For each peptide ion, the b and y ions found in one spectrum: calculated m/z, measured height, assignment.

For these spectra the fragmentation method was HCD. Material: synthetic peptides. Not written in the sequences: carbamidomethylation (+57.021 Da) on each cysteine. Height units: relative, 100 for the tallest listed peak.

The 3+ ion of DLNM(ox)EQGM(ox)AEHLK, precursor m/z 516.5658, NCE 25
147.113 7 y(1)
229.118 23 b(2)
260.197 6 y(2)
343.161 3 b(3)
401.200 2 y(7)^2+
465.229 3 y(8)^2+
529.750 8 y(9)^2+
597.336 3 y(5)
603.268 14 y(10)^2+
660.290 100 y(11)^2+
801.392 5 y(7)
929.451 2 y(8)
1058.494 3 y(9)

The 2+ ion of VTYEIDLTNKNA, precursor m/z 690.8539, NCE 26
201.123 87 b(2)
204.098 21 y(2)
332.193 20 y(3)
364.187 10 b(3)
444.743 3 y(8)^2+
446.236 27 y(4)
493.229 71 b(4)
509.264 1 y(9)^2+
547.283 48 y(5)
589.309 7 b(10)^2+
590.796 21 y(10)^2+
606.313 24 b(5)
641.320 5 y(11)^2+
646.330 10 b(11)^2+
660.367 33 y(6)
721.340 23 b(6)
775.394 100 y(7)
834.424 11 b(7)
888.479 85 y(8)
935.472 6 b(8)
1017.521 59 y(9)
1049.515 3 b(9)
1177.610 5 b(10)
1180.584 90 y(10)
1281.632 25 y(11)
1291.653 4 b(11)

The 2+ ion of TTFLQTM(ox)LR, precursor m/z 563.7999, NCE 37
203.103 43 b(2)
288.203 15 y(2)
332.676 3 y(5)^2+
350.171 10 b(3)
389.218 6 y(6)^2+
435.238 10 y(3)
463.255 2 b(4)
536.286 59 y(4)
664.345 100 y(5)
777.429 62 y(6)
924.497 47 y(7)
1025.545 3 y(8)

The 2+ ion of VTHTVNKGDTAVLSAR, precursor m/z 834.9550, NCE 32
175.119 12 y(1)
201.123 5 b(2)
333.188 16 y(3)
338.182 48 b(3)
439.230 43 b(4)
446.272 11 y(4)
538.298 16 b(5)
545.341 6 y(5)
566.309 7 y(11)^2+
616.378 6 y(6)
652.341 16 b(6)
666.367 25 y(13)^2+
717.425 47 y(7)
734.897 100 y(14)^2+
780.436 9 b(7)
785.421 40 y(15)^2+
832.452 14 y(8)
889.474 92 y(9)
952.485 9 b(9)
1017.569 35 y(10)
1131.612 91 y(11)
1230.680 68 y(12)
1331.728 55 y(13)
1468.787 5 y(14)

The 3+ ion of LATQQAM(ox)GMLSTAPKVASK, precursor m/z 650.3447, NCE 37
147.113 29 y(1)
185.128 50 b(2)
234.145 22 y(2)
286.176 8 b(3)
305.182 36 y(3)
315.203 9 y(6)^2+
350.721 5 y(7)^2+
404.250 29 y(4)
414.235 6 b(4)
444.761 13 y(9)^2+
501.303 13 y(10)^2+
532.345 9 y(5)
595.334 12 y(12)^2+
613.330 8 b(6)
629.398 100 y(6)
668.852 5 y(13)^2+
700.435 25 y(7)
801.483 39 y(8)
817.387 13 b(8)
888.515 63 y(9)
948.428 5 b(9)
1001.599 31 y(10)
1189.661 21 y(12)

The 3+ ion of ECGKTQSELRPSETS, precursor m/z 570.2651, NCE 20
106.050 64 y(1)
207.098 75 y(2)
290.081 13 b(2)
336.140 2 y(3)
338.667 1 y(6)^2+
352.655 1 b(6)^2+
395.209 2 y(7)^2+
459.730 1 y(8)^2+
460.693 5 b(8)^2+
503.246 4 y(9)^2+
517.235 7 b(9)^2+
520.225 30 y(5)
595.285 18 b(10)^2+
617.799 4 y(11)^2+
676.326 11 y(6)
681.847 1 y(12)^2+
687.328 6 b(12)^2+
704.303 1 b(6)
710.357 58 y(13)^2+
751.849 72 b(13)^2+
789.410 18 y(7)
790.373 11 y(14)^2+
802.373 100 b(14)^2+
918.453 4 y(8)
1005.485 6 y(9)

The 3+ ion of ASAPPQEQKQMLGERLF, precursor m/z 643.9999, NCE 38
159.076 27 b(2)
166.086 89 y(1)
435.271 19 y(3)
497.263 7 y(8)^2+
552.278 8 b(6)
564.314 9 y(4)
621.336 100 y(5)
734.420 71 y(6)
753.890 10 y(12)^2+
802.417 47 y(13)^2+
850.943 57 y(14)^2+
865.460 83 y(7)
993.519 31 y(8)
1121.614 30 y(9)
1249.672 13 y(10)
1378.715 19 y(11)
1506.773 8 y(12)

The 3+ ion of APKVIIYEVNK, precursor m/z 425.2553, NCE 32
147.113 33 y(1)
169.097 10 b(2)
245.137 2 y(4)^2+
255.176 2 b(5)^2+
261.156 68 y(2)
297.192 15 b(3)
326.669 5 y(5)^2+
360.224 48 y(3)
396.261 50 b(4)
489.267 49 y(4)
509.345 100 b(5)
553.334 2 y(9)^2+
622.429 31 b(6)
652.330 69 y(5)
765.414 9 y(6)
785.492 1 b(7)
878.498 4 y(7)
914.535 1 b(8)
977.567 2 y(8)

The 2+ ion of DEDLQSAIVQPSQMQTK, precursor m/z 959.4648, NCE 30
147.113 2 y(1)
245.077 24 b(2)
248.160 6 y(2)
360.104 75 b(3)
376.219 7 y(3)
473.188 17 b(4)
507.260 16 y(4)
601.246 7 b(5)
635.318 4 y(5)
688.278 6 b(6)
722.350 7 y(6)
759.316 11 b(7)
819.403 100 y(7)
872.400 6 b(8)
947.461 16 y(8)
971.468 2 b(9)
1046.530 39 y(9)
1159.614 19 y(10)
1230.651 12 y(11)
1317.683 17 y(12)
1445.742 2 y(13)

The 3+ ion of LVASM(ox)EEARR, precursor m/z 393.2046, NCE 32
175.119 25 y(1)
201.632 7 y(3)^2+
213.160 22 b(2)
266.154 8 y(4)^2+
284.197 1 b(3)
330.675 5 y(5)^2+
331.220 1 y(2)
402.257 8 y(3)
404.193 5 y(6)^2+
447.709 17 y(7)^2+
483.227 100 y(8)^2+
531.300 4 y(4)
532.761 34 y(9)^2+
660.342 5 y(5)
807.378 1 y(6)

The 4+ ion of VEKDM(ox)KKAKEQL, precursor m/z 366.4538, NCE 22
132.102 33 y(1)
229.118 16 b(2)
236.624 20 b(4)^2+
331.192 28 y(8)^3+
412.232 37 y(10)^3+
444.571 44 b(11)^3+
455.247 100 y(11)^3+
472.240 29 b(4)
553.797 28 y(9)^2+

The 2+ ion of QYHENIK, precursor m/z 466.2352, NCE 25
147.113 53 y(1)
292.129 27 b(2)
320.674 62 y(5)^2+
374.240 24 y(3)
402.206 23 y(6)^2+
503.282 44 y(4)
640.341 100 y(5)
672.274 8 b(5)
785.358 21 b(6)
803.405 8 y(6)

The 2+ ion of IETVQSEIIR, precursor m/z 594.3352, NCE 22
175.119 7 y(1)
243.134 63 b(2)
288.203 6 y(2)
344.182 22 b(3)
373.214 5 y(6)^2+
401.287 5 y(3)
422.748 2 y(7)^2+
443.250 9 b(4)
473.272 17 y(8)^2+
530.330 7 y(4)
537.793 7 y(9)^2+
571.309 7 b(5)
617.362 36 y(5)
658.341 2 b(6)
745.420 63 y(6)
787.383 2 b(7)
844.489 24 y(7)
900.467 3 b(8)
945.536 100 y(8)
1013.551 2 b(9)
1074.579 12 y(9)

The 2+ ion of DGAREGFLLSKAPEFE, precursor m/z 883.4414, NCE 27
148.060 3 y(1)
173.056 1 b(2)
244.093 1 b(3)
295.129 22 y(2)
400.194 3 b(4)
424.171 2 y(3)
521.224 100 y(4)
523.767 1 b(10)^2+
529.237 3 b(5)
586.258 2 b(6)
587.814 2 b(11)^2+
592.261 29 y(5)
623.333 19 b(12)^2+
671.859 8 b(13)^2+
720.356 7 y(6)
733.326 5 b(7)
736.381 21 b(14)^2+
761.899 1 y(13)^2+
807.388 10 y(7)
809.915 21 b(15)^2+
825.928 50 y(15)^2+
846.410 11 b(8)
920.472 3 y(8)
959.495 25 b(9)
1033.556 2 y(9)
1046.526 13 b(10)
1174.621 27 b(11)
1237.646 1 y(11)
1245.659 54 b(12)